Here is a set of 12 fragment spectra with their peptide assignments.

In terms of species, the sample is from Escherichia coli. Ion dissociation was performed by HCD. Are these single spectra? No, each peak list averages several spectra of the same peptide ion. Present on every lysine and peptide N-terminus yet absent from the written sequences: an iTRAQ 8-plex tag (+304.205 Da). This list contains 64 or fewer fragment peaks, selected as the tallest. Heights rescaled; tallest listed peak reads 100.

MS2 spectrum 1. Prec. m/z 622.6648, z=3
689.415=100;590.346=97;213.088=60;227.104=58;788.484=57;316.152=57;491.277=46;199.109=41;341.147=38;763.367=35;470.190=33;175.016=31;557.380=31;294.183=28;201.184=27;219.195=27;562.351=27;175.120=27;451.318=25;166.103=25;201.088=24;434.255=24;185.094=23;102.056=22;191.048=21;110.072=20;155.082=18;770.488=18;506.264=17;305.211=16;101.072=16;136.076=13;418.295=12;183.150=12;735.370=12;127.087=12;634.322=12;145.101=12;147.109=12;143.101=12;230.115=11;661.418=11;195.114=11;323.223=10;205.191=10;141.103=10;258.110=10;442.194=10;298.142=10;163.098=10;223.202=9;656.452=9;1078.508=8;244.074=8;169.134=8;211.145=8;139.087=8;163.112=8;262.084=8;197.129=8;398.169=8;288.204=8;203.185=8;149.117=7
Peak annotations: Imm-Q 101.07; Imm-E 102.06; y2-H2O+ 201.09; internal VPP 294.18; y3-H2O+ 298.14; cleaved tag 305.21; y3+ 316.15; internal PDQ 341.15; b1+ 434.26; internal PDQE 470.19; b2+ 491.28; internal PPVPD 506.26; a3+ 562.35; b3+ 590.35; internal PPVPDQ 634.32; a4+ 661.42; b4+ 689.42; b5+ 788.48; y10+ 1078.51
Suggested sequence: EGVVVPPVPDQEPEA
Estimated probability: 0.90
Elemental formula: C76[13C]7H132N19[15N]O28 | Protein match: Acetyl-coenzyme A carboxylase carboxyl transferase subunit beta (accD, P0A9Q5) | Species: Escherichia coli | Stretches of unproven order: P6-E12, P13-A15

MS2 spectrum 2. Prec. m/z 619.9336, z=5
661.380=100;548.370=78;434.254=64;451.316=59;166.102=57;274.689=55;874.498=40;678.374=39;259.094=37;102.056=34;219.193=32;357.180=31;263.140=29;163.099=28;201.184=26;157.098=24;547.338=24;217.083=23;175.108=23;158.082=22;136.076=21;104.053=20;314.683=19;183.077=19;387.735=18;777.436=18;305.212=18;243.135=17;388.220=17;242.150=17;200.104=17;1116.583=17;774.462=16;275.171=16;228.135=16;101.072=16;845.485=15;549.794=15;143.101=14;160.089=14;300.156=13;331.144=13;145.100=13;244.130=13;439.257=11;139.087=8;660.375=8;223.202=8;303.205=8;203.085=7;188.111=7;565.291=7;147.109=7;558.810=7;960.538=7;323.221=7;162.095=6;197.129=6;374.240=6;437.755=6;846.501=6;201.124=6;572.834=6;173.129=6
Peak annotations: Imm-Q 101.07; Imm-E 102.06; Imm-M 104.05; y2++ 274.69; internal LAD 300.16; cleaved tag 305.21; internal QAM 331.14; b1+ 434.25; y1+ 451.32; b2+ 547.34; y2+ 548.37; y9++ 660.38; b3+ 661.38; b4+ 774.46; y4+ 777.44; b5+ 845.49; b5+ 13C 846.50; b6+ 960.54; b8-H2O+ 1116.58
Suggested sequence: ELNLADSSLSEEALIQAMVDNPK
Estimated probability: 0.90
Elemental formula: C119[13C]14H223N33[15N]2O46S | Protein match: Uncharacterized protein YfgD (yfgD, P76569) | Species: Escherichia coli | Stretches of unproven order: S7-L14, I15-V19, D20-N21

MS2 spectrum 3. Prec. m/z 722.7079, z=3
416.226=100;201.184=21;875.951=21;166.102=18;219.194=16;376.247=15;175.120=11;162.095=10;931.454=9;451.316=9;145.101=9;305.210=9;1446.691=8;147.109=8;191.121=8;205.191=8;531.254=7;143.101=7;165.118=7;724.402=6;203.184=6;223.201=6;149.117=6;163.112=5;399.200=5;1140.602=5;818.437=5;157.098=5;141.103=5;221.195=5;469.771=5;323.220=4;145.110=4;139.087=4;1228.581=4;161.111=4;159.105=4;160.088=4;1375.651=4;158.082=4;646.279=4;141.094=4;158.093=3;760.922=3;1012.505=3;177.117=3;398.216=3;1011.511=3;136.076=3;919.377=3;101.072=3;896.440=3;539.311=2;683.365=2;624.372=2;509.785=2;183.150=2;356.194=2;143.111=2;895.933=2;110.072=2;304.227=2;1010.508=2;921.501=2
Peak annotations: Imm-Y 136.08; internal GV 157.10; y1-NH3+ 158.09; y3++ 160.09; y1+ 175.12; cleaved tag 305.21; b1+ 376.25; y4-H2O+ 398.22; y4-NH3+ 399.20; y4+ 416.23; b6++ 469.77; b7-NH3++ 509.79; y5+ 531.25; b2+ 539.31; b9++ 624.37; y6+ 646.28; b4+ 683.37; b12++ 760.92; b13++ 818.44; b14++ 875.95; y17++ 895.93; y17++ 13C 896.44; y9+ 919.38; b6-NH3+ 921.50; y12+ 1228.58
Suggested sequence: AYSGVRPLVASDDDPSGR
Estimated probability: 0.99
Elemental formula: C85[13C]7H148N27[15N]O32 | Protein match: Anaerobic glycerol-3-phosphate dehydrogenase subunit A (glpA, P0A9C0) | Species: Escherichia coli | Stretches of unproven order: S3-G4, V5-R6, P7-V9, A10-D12, S16-G17

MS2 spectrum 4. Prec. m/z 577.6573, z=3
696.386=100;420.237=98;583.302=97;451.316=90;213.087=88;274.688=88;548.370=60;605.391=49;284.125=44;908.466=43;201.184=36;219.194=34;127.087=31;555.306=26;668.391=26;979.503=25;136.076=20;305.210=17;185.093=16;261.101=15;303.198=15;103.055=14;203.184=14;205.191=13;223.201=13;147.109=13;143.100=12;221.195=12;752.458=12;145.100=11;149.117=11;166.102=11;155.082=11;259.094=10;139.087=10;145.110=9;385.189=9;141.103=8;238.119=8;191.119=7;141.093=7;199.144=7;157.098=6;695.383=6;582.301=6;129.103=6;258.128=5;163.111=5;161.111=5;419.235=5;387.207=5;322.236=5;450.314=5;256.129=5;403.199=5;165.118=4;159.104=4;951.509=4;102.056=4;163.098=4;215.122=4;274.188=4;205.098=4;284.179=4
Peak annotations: internal GP-CO 127.09; Imm-Y 136.08; internal GP 155.08; internal PD-CO 185.09; internal FG 205.10; internal PD 213.09; y2++ 274.69; internal PDA 284.13; y3++ 303.20; cleaved tag 305.21; b1+ 420.24; y1+ 451.32; y2+ 548.37; a2+ 555.31; b2+ 583.30; y3+ 605.39; a3+ 668.39; b3+ 696.39; y4+ 752.46; b5+ 908.47; a6+ 951.51; b6+ 979.50
Suggested sequence: DYLPDAFGPK
Estimated probability: 0.99
Elemental formula: C67[13C]14H123N17[15N]2O22 | Protein match: Cytidine deaminase (cdd, P0ABF6) | Species: Escherichia coli | Stretches of unproven order: P4-D5

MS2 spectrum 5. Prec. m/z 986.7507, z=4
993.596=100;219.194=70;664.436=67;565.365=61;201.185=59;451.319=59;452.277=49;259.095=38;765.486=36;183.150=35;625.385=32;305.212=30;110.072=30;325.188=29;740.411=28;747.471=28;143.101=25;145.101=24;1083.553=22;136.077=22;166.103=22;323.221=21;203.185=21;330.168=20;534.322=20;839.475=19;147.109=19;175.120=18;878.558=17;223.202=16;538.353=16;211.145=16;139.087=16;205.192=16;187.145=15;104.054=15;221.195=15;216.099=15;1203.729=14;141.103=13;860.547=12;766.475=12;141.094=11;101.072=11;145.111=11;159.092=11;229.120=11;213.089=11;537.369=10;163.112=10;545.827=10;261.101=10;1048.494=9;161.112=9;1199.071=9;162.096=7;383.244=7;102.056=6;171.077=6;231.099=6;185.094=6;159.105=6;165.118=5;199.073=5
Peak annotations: Imm-Q 101.07; Imm-E 102.06; Imm-H 110.07; Imm-W 159.09; internal PL-CO 183.15; internal DP-CO 185.09; internal PL 211.15; internal DP 213.09; internal NT 216.10; internal ID 229.12; internal TE 231.10; cleaved tag 305.21; internal PLN 325.19; internal TID 330.17; y1+ 451.32; b1+ 452.28; a2+ 537.37; y2+ 538.35; b2+ 565.37; y3+ 625.39; b3+ 664.44; y4+ 740.41; b4-H2O+ 747.47; b4+ 765.49; y5+ 839.48; b5-H2O+ 860.55; b5+ 878.56; b6+ 993.60; y7+ 1083.55; y18++ 1199.07; b8+ 1203.73
Suggested sequence: FLVTIDPLNTETSNFWQNHGELN(+0.98)EVDSSK
Estimated probability: 0.85
Lower-ranked matches: FLVTIDPLNTETSNFWQN(+0.98)HGELNEVDSSK - 0.05; FLVTIDPLNTETSN(+0.98)FWQNHGELNEVDSSK - 0.05
Elemental formula: C161[13C]14H267N43[15N]2O58 | Protein match: Formate dehydrogenase-O major subunit (fdoG, P32176) | Species: Escherichia coli | Stretches of unproven order: P7-L8, N9-E11, T12-L22, N23-E24

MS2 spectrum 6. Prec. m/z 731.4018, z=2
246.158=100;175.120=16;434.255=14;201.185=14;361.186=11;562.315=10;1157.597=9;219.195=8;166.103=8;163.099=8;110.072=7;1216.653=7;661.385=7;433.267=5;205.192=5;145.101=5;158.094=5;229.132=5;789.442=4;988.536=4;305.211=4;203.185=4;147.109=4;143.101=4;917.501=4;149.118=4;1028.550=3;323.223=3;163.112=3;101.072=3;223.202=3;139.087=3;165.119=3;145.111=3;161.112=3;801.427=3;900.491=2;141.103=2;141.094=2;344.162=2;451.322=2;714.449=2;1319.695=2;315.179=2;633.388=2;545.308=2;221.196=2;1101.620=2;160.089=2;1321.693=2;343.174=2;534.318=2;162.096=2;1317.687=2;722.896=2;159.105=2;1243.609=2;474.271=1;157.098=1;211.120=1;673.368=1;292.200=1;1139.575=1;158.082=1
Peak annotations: Imm-Q 101.07; y1-NH3+ 158.09; y1+ 175.12; y2-NH3+ 229.13; y2+ 246.16; cleaved tag 305.21; y3-H2O+ 343.17; y3-NH3+ 344.16; y3+ 361.19; b1+ 434.26; y4+ 474.27; a2+ 534.32; y5+ 545.31; b2+ 562.32; a3+ 633.39; b3+ 661.39; y6+ 673.37; p-NH3++ 722.90; b4+ 789.44; y7+ 801.43; y8+ 900.49; b5+ 917.50; b6+ 988.54; y9+ 1028.55; b7+ 1101.62; b8+ 1216.65
Suggested sequence: EQVQQALN(+0.98)AR
Estimated probability: 0.99
Elemental formula: C54[13C]7H104N19[15N]O21 | Protein match: Phenylalanine--tRNA ligase alpha subunit (pheS, P08312) | Species: Escherichia coli | Stretches of unproven order: none

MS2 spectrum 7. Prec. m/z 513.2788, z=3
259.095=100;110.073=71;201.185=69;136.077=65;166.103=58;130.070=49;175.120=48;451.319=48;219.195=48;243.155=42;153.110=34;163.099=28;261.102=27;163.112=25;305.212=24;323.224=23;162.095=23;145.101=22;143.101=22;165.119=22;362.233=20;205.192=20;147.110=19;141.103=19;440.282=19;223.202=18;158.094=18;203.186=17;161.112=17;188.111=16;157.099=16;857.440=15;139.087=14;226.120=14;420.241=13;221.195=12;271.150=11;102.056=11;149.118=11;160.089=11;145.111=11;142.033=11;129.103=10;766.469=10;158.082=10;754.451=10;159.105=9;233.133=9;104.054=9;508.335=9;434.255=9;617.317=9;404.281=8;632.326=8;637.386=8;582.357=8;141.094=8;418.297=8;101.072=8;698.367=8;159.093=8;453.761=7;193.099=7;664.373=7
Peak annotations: Imm-Q 101.07; Imm-Y 136.08; y1-NH3+ 158.09; y1+ 175.12; cleaved tag 305.21; b1+ 362.23; b5++ 453.76; y4+ 632.33; b3-NH3+ 664.37; y6+ 857.44
Suggested sequence: GYRPQFYFR
Estimated probability: 0.90
Elemental formula: C67[13C]7H104N19[15N]O16 | Stretches of unproven order: Y2-R3, P4-Q5, F6-F8

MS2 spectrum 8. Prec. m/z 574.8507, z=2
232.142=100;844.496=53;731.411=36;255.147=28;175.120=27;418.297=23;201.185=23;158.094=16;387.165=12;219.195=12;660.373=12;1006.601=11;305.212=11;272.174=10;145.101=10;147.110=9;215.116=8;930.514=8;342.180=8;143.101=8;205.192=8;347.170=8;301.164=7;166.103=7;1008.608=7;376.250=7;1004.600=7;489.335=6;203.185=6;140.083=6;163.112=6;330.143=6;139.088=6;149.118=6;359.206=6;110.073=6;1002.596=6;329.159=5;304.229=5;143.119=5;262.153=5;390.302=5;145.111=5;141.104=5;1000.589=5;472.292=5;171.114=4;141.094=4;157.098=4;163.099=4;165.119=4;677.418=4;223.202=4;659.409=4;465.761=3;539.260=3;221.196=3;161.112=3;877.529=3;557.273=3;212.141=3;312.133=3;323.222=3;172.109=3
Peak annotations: y1-NH3+ 158.09; y1+ 175.12; y2-NH3+ 255.15; y2+ 272.17; cleaved tag 305.21; y3-NH3+ 342.18; y3+ 359.21; a1+ 390.30; b1+ 418.30; y4+ 472.29; b2+ 489.34; b4-H2O+ 659.41; y6+ 660.37; b4+ 677.42; y7+ 731.41; b6+ 877.53
Suggested sequence: IASTLSPR
Estimated probability: 0.99
Elemental formula: C43[13C]7H89N14[15N]O15 | Protein match: Nucleoside permease NupC (nupC, P0AFF2) | Species: Escherichia coli | Stretches of unproven order: S3-T4

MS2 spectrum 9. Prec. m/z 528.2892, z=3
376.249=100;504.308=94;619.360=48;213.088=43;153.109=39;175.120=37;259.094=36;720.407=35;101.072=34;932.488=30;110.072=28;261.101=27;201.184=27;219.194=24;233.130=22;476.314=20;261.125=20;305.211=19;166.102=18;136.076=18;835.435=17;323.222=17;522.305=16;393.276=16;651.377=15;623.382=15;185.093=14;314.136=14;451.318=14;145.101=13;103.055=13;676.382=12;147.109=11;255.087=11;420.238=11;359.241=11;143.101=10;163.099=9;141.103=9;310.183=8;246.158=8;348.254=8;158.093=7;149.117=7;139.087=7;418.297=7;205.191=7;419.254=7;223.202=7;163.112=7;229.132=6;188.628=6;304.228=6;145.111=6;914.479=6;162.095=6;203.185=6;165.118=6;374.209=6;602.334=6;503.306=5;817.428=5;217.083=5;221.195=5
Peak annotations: Imm-Q 101.07; Imm-Y 136.08; y1-NH3+ 158.09; y1+ 175.12; internal PD-CO 185.09; internal PD 213.09; internal DT 217.08; y2-NH3+ 229.13; internal PY-CO 233.13; y2+ 246.16; internal PY 261.13; cleaved tag 305.21; y5++ 310.18; internal PDT 314.14; a1+ 348.25; y3+ 359.24; internal PYI 374.21; b1+ 376.25; a2+ 476.31; b2+ 504.31; y4+ 522.31; y5-NH3+ 602.33; y5+ 619.36; a3+ 623.38; b3+ 651.38; y6+ 720.41; y7-H2O+ 817.43; y7+ 835.44; y8-H2O+ 914.48; y8+ 932.49
Suggested sequence: AQFPDTPYIAR
Estimated probability: 0.99
Elemental formula: C66[13C]7H111N18[15N]O20 | Protein match: Probable hydrolase YcaC (ycaC, P21367) | Species: Escherichia coli | Stretches of unproven order: none

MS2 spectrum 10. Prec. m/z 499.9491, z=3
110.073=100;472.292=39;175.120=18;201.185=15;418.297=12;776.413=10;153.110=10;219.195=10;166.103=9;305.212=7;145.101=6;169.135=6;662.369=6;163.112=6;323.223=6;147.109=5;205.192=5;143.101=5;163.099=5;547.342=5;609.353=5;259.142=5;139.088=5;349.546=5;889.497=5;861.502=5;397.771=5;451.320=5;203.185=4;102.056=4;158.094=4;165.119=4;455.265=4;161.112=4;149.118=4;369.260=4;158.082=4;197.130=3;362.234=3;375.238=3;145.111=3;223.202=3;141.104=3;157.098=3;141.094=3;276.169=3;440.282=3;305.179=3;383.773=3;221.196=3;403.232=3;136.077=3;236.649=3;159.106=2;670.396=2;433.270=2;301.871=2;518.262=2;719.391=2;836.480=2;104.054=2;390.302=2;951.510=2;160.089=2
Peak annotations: Imm-E 102.06; Imm-H 110.07; y1-NH3+ 158.09; internal PV-CO 169.14; y1+ 175.12; internal PV 197.13; y4++ 236.65; y2-NH3+ 259.14; y2+ 276.17; y5++ 305.18; cleaved tag 305.21; y3+ 375.24; a1+ 390.30; b1+ 418.30; y4-NH3+ 455.27; y4+ 472.29; b2+ 547.34; y5+ 609.35; b3+ 662.37; b4+ 719.39; b5+ 776.41; y8+ 836.48; a6+ 861.50; b6+ 889.50; y9+ 951.51
Suggested sequence: IEN(+0.98)GGLHPVTR
Estimated probability: 0.99
Elemental formula: C58[13C]7H108N19[15N]O20 | Protein match: Phenylalanine--tRNA ligase alpha subunit (pheS, P08312) | Species: Escherichia coli | Stretches of unproven order: none

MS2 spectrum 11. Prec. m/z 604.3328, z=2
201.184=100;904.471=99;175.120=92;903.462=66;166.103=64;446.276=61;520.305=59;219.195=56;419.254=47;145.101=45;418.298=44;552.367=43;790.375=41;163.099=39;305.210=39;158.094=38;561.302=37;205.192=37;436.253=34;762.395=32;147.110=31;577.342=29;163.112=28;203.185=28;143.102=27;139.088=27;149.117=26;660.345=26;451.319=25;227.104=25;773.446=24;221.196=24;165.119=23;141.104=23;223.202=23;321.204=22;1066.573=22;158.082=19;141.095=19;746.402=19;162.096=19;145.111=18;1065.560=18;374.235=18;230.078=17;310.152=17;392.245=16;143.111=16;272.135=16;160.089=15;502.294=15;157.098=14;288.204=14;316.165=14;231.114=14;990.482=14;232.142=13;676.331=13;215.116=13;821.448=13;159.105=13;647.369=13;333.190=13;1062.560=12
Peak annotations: y1-NH3+ 158.09; y1+ 175.12; y2-NH3+ 215.12; y2+ 232.14; cleaved tag 305.21; y3-NH3+ 316.17; y3+ 333.19; b1+ 418.30; y4+ 446.28; y5+ 561.30; b3+ 647.37; y6+ 676.33; b4+ 762.40; y7+ 790.38
Suggested sequence: INDDITGR
Estimated probability: 0.99
Elemental formula: C43[13C]7H86N15[15N]O18 | Protein match: Protein/nucleic acid deglycase 1 (hchA, P31658) | Species: Escherichia coli | Stretches of unproven order: none

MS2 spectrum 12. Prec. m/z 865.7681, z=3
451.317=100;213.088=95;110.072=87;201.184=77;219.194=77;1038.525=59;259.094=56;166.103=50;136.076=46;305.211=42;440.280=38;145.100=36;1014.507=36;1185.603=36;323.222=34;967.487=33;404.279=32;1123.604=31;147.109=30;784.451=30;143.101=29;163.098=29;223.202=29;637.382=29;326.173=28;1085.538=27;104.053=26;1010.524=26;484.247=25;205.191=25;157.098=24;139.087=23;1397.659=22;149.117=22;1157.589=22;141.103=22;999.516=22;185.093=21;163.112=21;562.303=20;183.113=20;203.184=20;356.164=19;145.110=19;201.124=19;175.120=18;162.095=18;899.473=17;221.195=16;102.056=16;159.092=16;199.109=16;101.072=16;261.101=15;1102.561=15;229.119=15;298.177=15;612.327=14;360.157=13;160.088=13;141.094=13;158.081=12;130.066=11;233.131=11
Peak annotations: Imm-E 102.06; Imm-Y 136.08; cleaved tag 305.21; internal PDI 326.17; internal FPD 360.16; y1+ 451.32; y3+ 637.38; y4+ 784.45; y5+ 899.47; b6+ 967.49; a7+ 1010.52; y6+ 1014.51; b7+ 1038.53; y7+ 1085.54; a8+ 1157.59; b8+ 1185.60; b10+ 1397.66
Suggested sequence: C(+39.99)VLSYGAFPDIAN(+0.98)DFGEK
Estimated probability: 0.99
Protein match: Hydrogenase-1 large chain (hyaB, P0ACD8) | Species: Escherichia coli | Stretches of unproven order: C1-G6, P9-D10, G16-E17